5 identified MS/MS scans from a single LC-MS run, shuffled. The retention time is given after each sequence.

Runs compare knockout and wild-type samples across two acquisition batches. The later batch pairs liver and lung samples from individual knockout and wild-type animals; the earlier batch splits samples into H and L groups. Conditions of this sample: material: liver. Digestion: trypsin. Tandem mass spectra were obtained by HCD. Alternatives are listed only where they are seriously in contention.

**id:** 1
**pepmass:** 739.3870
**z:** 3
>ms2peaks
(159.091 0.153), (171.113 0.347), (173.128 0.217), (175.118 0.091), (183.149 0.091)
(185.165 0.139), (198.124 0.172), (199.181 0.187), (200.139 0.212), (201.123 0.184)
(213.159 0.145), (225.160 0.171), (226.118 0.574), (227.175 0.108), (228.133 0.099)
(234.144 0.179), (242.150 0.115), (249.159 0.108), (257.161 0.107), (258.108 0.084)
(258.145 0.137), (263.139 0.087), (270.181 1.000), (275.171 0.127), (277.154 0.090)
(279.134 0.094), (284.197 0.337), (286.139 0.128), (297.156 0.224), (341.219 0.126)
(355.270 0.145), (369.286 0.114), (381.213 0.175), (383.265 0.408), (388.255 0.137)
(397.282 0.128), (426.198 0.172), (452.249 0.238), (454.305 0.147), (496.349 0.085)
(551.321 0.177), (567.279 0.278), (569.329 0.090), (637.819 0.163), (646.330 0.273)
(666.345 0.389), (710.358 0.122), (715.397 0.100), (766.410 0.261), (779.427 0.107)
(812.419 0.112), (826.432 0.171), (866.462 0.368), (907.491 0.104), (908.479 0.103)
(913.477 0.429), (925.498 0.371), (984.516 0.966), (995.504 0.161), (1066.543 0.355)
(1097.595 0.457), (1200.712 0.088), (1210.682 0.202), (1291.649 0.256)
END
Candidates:
- LGLLGDEQVPQAESIVDAFSK [near certain, 99%]
Assignments:
- y6, 666.345
- b9, 925.498
- y8, 866.462
- y10, 1066.543
- b2, 171.113
- b3, 284.197
- y5, 567.279
- y12²⁺, 646.330
- y12, 1291.649
- y4, 452.249
- int. PQA, 297.156
- y2, 234.144
- b6-H2O, 551.321
- y3, 381.213
- int. PQAE, 426.198
- b8, 826.432
- y12-NH3²⁺, 637.819
- y9, 995.504
- b5, 454.305
- int. LGD, 286.139
- b4, 397.282
- int. GLLG, 341.219
- a4, 369.286
- y7, 779.427
- b9-H2O, 907.491
- b9-NH3, 908.479
- b6, 569.329
RT (min): 56.9

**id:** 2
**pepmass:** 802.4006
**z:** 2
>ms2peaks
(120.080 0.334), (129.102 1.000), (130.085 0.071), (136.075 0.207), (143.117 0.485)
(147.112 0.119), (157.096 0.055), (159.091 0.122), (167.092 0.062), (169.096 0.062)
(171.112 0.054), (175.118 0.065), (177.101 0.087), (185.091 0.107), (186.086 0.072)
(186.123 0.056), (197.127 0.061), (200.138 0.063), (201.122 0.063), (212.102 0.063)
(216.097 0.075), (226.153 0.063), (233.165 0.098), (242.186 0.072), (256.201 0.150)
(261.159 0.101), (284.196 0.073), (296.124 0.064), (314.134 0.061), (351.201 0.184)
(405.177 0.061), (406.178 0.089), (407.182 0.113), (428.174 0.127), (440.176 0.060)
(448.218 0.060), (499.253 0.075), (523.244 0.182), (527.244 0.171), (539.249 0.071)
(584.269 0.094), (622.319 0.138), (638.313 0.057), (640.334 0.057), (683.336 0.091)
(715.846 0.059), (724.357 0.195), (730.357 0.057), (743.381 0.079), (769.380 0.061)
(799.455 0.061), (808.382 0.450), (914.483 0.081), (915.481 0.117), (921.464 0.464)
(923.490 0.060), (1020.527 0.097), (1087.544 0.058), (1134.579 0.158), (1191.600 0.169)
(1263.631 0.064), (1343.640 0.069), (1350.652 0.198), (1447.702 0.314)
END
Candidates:
- (cam)-VPSENVLGEVGDGFK [very likely, 90%]
Assignments:
- a1, 129.102
- int. LG-CO, 143.117
- y9, 921.464
- y8, 808.382
- imm. F, 120.080
- y14, 1447.702
- y13, 1350.652
- y14²⁺, 724.357
- y3, 351.201
- y5, 523.244
- int. PSENV, 527.244
- y11, 1134.579
- y6, 622.319
- int. PSEN, 428.174
- y1, 147.112
- int. PS, 185.091
- y10, 1020.527
- b5, 584.269
- b6, 683.336
- y1-NH3, 130.085
- y12, 1263.631
- int. PSE-H2O, 296.124
- a2, 226.153
- int. PSE, 314.134
- y4-H2O, 448.218
- y14-NH3²⁺, 715.846
- b1, 157.096
- int. LG, 171.112
RT (min): 44.3

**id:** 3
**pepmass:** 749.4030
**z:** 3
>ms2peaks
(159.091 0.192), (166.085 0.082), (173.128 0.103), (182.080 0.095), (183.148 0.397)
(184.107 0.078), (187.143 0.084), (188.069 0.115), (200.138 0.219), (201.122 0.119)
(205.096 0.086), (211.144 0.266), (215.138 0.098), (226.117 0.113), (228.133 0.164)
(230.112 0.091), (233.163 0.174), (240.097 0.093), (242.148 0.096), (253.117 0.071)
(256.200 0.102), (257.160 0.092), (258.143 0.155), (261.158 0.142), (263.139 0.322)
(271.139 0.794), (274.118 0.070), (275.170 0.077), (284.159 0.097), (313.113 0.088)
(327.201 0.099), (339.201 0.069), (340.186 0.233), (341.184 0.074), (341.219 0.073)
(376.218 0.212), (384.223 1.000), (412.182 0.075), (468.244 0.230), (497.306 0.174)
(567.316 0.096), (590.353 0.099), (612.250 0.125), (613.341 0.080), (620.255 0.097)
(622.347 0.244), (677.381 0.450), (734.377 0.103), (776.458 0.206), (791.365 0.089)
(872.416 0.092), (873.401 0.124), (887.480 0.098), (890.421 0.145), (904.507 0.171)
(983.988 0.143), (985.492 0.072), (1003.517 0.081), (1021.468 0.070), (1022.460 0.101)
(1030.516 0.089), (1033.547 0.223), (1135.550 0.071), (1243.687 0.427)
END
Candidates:
- IFAENDTVIPLEQVSTLTQK [near certain, 99%]
Assignments:
- y6, 677.381
- y11, 1243.687
- y11²⁺, 622.347
- int. PLE, 340.186
- int. PLEQ, 468.244
- y9, 1033.547
- y3, 376.218
- y7, 776.458
- a2, 233.163
- y8, 904.507
- y2-NH3, 258.143
- b8, 890.421
- b2, 261.158
- b8-NH3, 873.401
- y5, 590.353
- y8-NH3, 887.480
- int. PLEQV, 567.316
- b8-H2O, 872.416
- y2-H2O, 257.160
- b7, 791.365
- b9, 1003.517
- y11-H2O²⁺, 613.341
- y2, 275.170
- b9-H2O, 985.492
- y6²⁺, 339.201
RT (min): 51.5

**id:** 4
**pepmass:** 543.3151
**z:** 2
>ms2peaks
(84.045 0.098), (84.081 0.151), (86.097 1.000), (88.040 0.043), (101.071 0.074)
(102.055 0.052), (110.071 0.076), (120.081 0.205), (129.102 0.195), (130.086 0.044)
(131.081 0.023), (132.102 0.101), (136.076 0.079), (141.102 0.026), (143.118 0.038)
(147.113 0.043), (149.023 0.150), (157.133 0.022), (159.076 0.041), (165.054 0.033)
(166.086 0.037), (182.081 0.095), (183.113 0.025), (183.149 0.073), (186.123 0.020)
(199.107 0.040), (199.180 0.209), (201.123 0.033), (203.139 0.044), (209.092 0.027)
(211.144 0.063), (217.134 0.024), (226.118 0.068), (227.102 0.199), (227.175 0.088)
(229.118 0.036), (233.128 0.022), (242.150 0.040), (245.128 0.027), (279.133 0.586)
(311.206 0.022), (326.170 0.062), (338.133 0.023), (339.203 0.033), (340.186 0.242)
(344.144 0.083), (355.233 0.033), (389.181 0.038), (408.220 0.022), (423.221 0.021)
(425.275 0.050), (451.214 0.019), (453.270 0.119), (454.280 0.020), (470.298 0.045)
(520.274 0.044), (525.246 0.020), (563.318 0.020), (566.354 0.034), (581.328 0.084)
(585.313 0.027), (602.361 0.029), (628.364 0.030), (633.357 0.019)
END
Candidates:
- LLPELLQPY [near certain, 98%]
Assignments:
- imm. L/I, 86.097
- y2, 279.133
- int. LPE, 340.186
- a2, 199.180
- int. PE, 227.102
- b4, 453.270
- imm. E-H2O, 84.045
- y1, 182.081
- b2, 227.175
- int. PELLQ, 581.328
- imm. Y, 136.076
- imm. Q, 101.071
- int. LP-CO, 183.149
- int. QP, 226.118
- int. LP, 211.144
- imm. E, 102.055
- a4, 425.275
- y4, 520.274
- int. LQ, 242.150
- int. PE-CO, 199.107
- y3-H2O, 389.181
- b5, 566.354
- int. LQP, 339.203
- int. LLQ, 355.233
- int. PE-H2O, 209.092
- y5, 633.357
RT (min): 53.2

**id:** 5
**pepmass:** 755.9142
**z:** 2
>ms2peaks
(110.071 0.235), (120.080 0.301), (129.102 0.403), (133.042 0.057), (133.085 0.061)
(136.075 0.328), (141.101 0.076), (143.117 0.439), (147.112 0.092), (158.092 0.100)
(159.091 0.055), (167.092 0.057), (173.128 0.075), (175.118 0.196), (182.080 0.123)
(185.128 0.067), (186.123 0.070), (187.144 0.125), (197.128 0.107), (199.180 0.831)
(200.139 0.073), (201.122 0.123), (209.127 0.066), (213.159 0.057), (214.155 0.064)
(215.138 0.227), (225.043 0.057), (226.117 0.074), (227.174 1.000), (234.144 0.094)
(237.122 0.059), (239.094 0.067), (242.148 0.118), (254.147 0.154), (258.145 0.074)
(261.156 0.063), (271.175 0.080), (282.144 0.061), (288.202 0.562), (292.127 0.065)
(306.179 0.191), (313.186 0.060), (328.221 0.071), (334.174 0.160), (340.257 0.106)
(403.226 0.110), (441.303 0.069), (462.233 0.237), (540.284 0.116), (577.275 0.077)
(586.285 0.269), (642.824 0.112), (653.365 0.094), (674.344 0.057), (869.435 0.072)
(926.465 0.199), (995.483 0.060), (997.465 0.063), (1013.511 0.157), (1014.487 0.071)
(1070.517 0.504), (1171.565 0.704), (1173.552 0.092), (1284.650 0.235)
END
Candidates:
- LLITGSGSELHDLR [near certain, 99%]
Assignments:
- b2, 227.174
- a2, 199.180
- y11, 1171.565
- y2, 288.202
- y10, 1070.517
- y11²⁺, 586.285
- y12, 1284.650
- imm. H, 110.071
- int. IT, 215.138
- y8, 926.465
- y1, 175.118
- int. IT-CO, 187.144
- y4, 540.284
- y12²⁺, 642.824
- y3, 403.226
- int. IT-H2O, 197.128
- b3, 340.257
- y1-NH3, 158.092
- y5, 653.365
- y2-NH3, 271.175
- y11-H2O²⁺, 577.275
- y7, 869.435
- int. LIT, 328.221
- b4, 441.303
- y9-H2O, 995.483
RT (min): 38.7